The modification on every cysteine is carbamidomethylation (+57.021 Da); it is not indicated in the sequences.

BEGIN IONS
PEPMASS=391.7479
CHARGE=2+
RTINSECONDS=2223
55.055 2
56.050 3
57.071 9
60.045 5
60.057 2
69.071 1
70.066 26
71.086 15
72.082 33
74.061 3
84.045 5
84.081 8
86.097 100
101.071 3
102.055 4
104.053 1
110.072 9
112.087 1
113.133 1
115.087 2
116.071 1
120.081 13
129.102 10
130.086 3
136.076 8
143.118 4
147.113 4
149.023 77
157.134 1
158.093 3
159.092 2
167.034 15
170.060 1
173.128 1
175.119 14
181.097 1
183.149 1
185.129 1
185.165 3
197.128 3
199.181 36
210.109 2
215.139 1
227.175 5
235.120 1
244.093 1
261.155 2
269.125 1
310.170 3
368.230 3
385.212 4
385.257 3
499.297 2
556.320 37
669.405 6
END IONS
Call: LIGNPIR (0.80); alternatively LIGNPLR (0.15)
Interpreted peaks (first sequence): imm(P) = 70.066, imm(L/I) = 86.097, imm(R-NH3) = 112.087, y1-NH3 = 158.093, y1 = 175.119, a2 = 199.181, b2 = 227.175, internal GNP = 269.125, y3-NH3 = 368.230, y3 = 385.257, y4 = 499.297, y5 = 556.320, y6 = 669.405

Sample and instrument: The biological material was derived from Myxococcus xanthus DK 1622. The sample: strain: DK1622 derivative. Proteins were cut into peptides with trypsin. Run on Q Exactive.